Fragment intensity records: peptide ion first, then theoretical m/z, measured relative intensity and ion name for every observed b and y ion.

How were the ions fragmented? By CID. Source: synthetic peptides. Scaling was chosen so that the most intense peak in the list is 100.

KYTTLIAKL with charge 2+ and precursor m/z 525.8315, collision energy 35
260.197/18 (y2+)
279.205/1 (y5++)
292.166/8 (b2+)
304.176/1 (b5++)
331.234/20 (y3+)
360.718/1 (b6++)
393.213/4 (b3+)
396.237/1 (b7++)
444.318/13 (y4+)
460.284/23 (b8++)
494.261/5 (b4+)
557.402/7 (y5+)
607.345/13 (b5+)
658.450/14 (y6+)
720.429/53 (b6+)
759.497/41 (y7+)
791.466/100 (b7+)
919.561/14 (b8+)
922.561/82 (y8+)

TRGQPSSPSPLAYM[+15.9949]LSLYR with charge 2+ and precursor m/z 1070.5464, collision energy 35
315.178/8 (b3+)
443.236/25 (b4+)
451.266/13 (y3+)
498.249/7 (b10++)
538.298/7 (y4+)
540.289/3 (b5+)
573.305/5 (y9++)
590.309/7 (b12++)
621.831/3 (y10++)
627.321/21 (b6+)
651.382/30 (y5+)
665.347/16 (y11++)
671.841/12 (b13++)
714.353/44 (b7+)
745.359/2 (b14++)
757.390/26 (y13++)
798.418/18 (y6+)
811.406/24 (b8+)
845.417/11 (b16++)
898.438/45 (b9+)
913.461/8 (y16++)
961.481/62 (y7+)
995.490/45 (b10+)
1020.023/100 (y18++)
1032.518/43 (y8+)
1108.575/21 (b11+)
1179.612/41 (b12+)
1242.655/30 (y10+)
1329.687/19 (y11+)
1342.675/42 (b13+)
1426.740/60 (y12+)
1513.772/9 (y13+)
1600.804/5 (y14+)
1602.794/17 (b15+)
1689.827/8 (b16+)
1697.857/61 (y15+)
1802.911/9 (b17+)
1825.915/11 (y16+)
1882.937/26 (y17+)
1965.974/25 (b18+)

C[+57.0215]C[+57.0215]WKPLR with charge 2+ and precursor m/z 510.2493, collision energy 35
175.119/12 (y1+)
257.179/1 (y4++)
288.203/1 (y2+)
318.125/1 (b4++)
321.069/29 (b2+)
350.219/3 (y5++)
366.651/1 (b5++)
385.256/100 (y3+)
423.193/1 (b6++)
430.234/15 (y6++)
507.148/1 (b3+)
513.351/6 (y4+)
635.243/4 (b4+)
699.430/64 (y5+)
732.296/1 (b5+)
845.380/10 (b6+)
859.461/2 (y6+)

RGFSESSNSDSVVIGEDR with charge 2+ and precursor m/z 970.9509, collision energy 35
290.146/4 (y2+)
361.198/1 (b3+)
419.188/1 (y3+)
448.230/1 (b4+)
476.210/4 (y4+)
495.249/1 (y9++)
534.223/1 (b10++)
577.273/11 (b5+)
589.294/4 (y5+)
627.273/1 (b12++)
639.302/1 (y12++)
664.305/3 (b6+)
676.807/1 (b13++)
682.818/1 (y13++)
688.362/5 (y6+)
733.350/1 (b14++)
747.339/1 (y14++)
751.337/2 (b7+)
787.431/5 (y7+)
826.382/1 (b16++)
864.390/2 (y16++)
865.380/2 (b8+)
874.463/99 (y8+)
883.895/1 (b17++)
952.412/19 (b9+)
989.490/3 (y9+)
1067.439/100 (b10+)
1076.522/3 (y10+)
1154.471/4 (b11+)
1190.565/2 (y11+)
1253.539/7 (b12+)
1277.597/3 (y12+)
1352.608/13 (b13+)
1364.629/16 (y13+)
1465.692/14 (b14+)
1493.671/1 (y14+)
1522.713/2 (b15+)
1580.703/1 (y15+)
1651.756/13 (b16+)
1727.772/2 (y16+)
1766.783/28 (b17+)
1784.793/7 (y17+)

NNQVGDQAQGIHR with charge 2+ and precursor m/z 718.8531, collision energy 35
229.093/5 (b2+)
312.178/20 (y2+)
341.193/1 (y6++)
357.152/26 (b3+)
405.222/1 (y7++)
425.262/4 (y3+)
456.220/19 (b4+)
482.283/33 (y4+)
491.247/2 (y9++)
513.242/2 (b5+)
540.781/4 (y10++)
604.810/13 (y11++)
610.342/21 (y5+)
628.269/17 (b6+)
661.832/10 (y12++)
681.379/17 (y6+)
756.327/2 (b7+)
809.438/51 (y7+)
827.364/5 (b8+)
924.465/15 (y8+)
955.423/7 (b9+)
981.486/100 (y9+)
1012.444/1 (b10+)
1080.554/40 (y10+)
1125.528/9 (b11+)
1208.613/4 (y11+)
1262.587/17 (b12+)

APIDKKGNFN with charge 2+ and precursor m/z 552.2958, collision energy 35
169.097/5 (b2+)
263.155/2 (b5++)
280.129/4 (y2+)
282.181/5 (b3+)
290.148/1 (y5++)
327.203/1 (b6++)
354.195/3 (y6++)
355.713/1 (b7++)
394.172/1 (y3+)
397.208/21 (b4+)
411.709/3 (y7++)
412.735/2 (b8++)
451.194/22 (y4+)
468.251/14 (y8++)
486.269/30 (b9++)
516.777/100 (y9++)
525.303/7 (b5+)
579.289/12 (y5+)
653.398/5 (b6+)
707.383/29 (y6+)
710.420/2 (b7+)
822.410/40 (y7+)
824.462/6 (b8+)
935.495/24 (y8+)
971.531/2 (b9+)
1032.547/1 (y9+)

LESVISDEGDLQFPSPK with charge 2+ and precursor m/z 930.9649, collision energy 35
330.166/1 (b3+)
331.198/4 (y3+)
428.250/31 (y4+)
429.234/11 (b4+)
466.248/1 (y8++)
542.318/8 (b5+)
559.280/1 (y10++)
575.319/69 (y5+)
629.350/3 (b6+)
660.309/1 (y12++)
703.377/24 (y6+)
716.851/3 (y13++)
744.377/8 (b7+)
766.386/3 (y14++)
809.902/10 (y15++)
816.461/18 (y7+)
873.420/8 (b8+)
874.423/5 (y16++)
988.510/42 (y9+)
1045.468/12 (b10+)
1117.552/22 (y10+)
1158.552/10 (b11+)
1232.579/29 (y11+)
1286.611/38 (b12+)
1319.611/100 (y12+)
1432.695/34 (y13+)
1433.679/50 (b13+)
1530.732/2 (b14+)
1531.764/4 (y14+)
1617.764/7 (b15+)
1618.796/8 (y15+)
1747.839/1 (y16+)